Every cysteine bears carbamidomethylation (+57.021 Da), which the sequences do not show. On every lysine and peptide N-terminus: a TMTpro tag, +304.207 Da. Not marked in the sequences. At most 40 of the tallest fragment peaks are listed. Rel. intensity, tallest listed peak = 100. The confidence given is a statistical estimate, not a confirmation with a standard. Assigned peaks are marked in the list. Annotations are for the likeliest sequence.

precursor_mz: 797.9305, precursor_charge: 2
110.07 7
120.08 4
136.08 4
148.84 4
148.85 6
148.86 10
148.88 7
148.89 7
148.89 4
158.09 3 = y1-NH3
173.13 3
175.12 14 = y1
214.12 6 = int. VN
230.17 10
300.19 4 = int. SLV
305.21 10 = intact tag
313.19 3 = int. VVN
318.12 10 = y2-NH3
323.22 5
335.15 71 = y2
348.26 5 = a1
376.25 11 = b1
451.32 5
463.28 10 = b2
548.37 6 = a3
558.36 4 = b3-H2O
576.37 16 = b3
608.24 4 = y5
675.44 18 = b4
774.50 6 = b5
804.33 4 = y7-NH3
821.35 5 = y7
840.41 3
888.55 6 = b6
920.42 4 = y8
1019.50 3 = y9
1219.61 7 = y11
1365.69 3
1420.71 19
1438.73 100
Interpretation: ASLVVNVASDCR
How sure: 99%
Chemical formula: C60[13C]7H116N18[15N]2O22S
Monoisotopic mass: 1593.8469 Da
Mass error: -0.3 ppm
Matched intensity: 53%
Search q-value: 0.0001
Protein match: Probable glutathione peroxidase 8 (Gpx8, Q9D7B7)
Residues: 69-80

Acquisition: organism=Mus musculus. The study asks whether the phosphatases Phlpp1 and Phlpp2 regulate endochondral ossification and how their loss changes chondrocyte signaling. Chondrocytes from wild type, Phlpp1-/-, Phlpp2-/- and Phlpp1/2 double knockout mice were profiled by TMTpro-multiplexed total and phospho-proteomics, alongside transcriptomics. Experimental condition: material: chondrocytes; extract: total protein (unenriched); fraction: 07. Proteins were proteolysed with trypsin. Data acquired on Orbitrap Fusion Lumos.